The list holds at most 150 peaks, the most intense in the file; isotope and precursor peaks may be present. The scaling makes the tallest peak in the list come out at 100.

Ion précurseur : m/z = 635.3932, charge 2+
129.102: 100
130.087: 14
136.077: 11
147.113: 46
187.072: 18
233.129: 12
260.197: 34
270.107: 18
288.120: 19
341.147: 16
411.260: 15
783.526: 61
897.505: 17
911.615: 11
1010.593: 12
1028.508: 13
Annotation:
  129.10 y1-H2O+
  130.09 y1-NH3+
  147.11 y1+
  187.07 b2+
  260.20 y2+
  270.11 b3-H2O+
  288.12 b3+
  341.15 b4-H2O+
  411.26 internal PSLI
  783.53 y7+
  897.51 b9+
  911.62 y8+
  1010.59 b10+
Proposed sequence: GETAKPSLIILK - high
PTMs: none; Chemical formula: C58H104N14O17; Matched intensity: 91%; Precursor neutral mass: 1268.772 Da; Order not fixed by the main ion series: G1-E2, P6-I9

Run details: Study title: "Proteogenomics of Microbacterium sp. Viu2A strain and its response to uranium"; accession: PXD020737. The sample is from Microbacterium sp. Recorded for this sample: strain: Viu2A. Proteins were subjected to digestion with trypsin. Acquisition instrument: Q Exactive HF.